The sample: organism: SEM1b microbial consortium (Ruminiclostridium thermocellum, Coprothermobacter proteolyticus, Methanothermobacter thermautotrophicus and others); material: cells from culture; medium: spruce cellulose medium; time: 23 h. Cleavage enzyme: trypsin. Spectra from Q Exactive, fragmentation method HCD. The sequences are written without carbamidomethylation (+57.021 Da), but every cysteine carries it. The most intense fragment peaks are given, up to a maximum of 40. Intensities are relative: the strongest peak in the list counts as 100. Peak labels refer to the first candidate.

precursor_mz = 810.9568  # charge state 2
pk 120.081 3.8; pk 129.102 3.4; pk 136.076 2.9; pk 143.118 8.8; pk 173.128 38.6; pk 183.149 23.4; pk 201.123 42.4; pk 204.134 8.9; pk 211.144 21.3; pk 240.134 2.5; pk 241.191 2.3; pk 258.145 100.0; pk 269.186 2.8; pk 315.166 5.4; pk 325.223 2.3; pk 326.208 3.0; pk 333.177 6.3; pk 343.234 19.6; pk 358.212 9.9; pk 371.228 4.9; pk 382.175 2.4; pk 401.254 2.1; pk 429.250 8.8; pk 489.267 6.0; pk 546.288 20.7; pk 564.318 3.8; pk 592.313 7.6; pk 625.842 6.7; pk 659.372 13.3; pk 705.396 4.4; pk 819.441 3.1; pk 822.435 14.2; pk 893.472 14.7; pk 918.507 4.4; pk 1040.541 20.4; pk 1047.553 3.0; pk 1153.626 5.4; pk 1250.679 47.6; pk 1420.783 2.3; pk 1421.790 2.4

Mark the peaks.
204.134 = y2+ +GK | 333.177 = y3+ +Q[Deamidated] | 489.267 = y5+ +GV | 546.288 = y6+ +G | 659.372 = y7+ +L | 822.435 = y8+ +Y | 893.472 = y9+ +A | 1040.541 = y10+ +F | 1153.626 = y11+ +L | 1250.679 = y12+ +P | 625.842 = y12++ | 1420.783 = y14+ +GL | 201.123 = b2+ +SL | 258.145 = b3+ +G | 371.228 = b4+ +L | 129.102 = y1-H2O+ | 315.166 = y3-H2O+ | 240.134 = b3-H2O+ | 173.128 = a2+ | 343.234 = a4+ | 183.149 = internal-LP-CO | 211.144 = internal-LP | 358.212 = internal-PLF | 382.175 = internal-FAY | 429.250 = internal-PLFA | 592.313 = internal-PLFAY | 705.396 = internal-PLFAYL | 120.081 = immonium F | 136.076 = immonium Y | 1421.790 = y14+ 13C

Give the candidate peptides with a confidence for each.
SLGLPLFAYLGGVQ[Deamidated]GK [confident]

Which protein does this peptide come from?
Enolase (eno, B5Y9E0, Coprothermobacter proteolyticus), residues 129 to 144.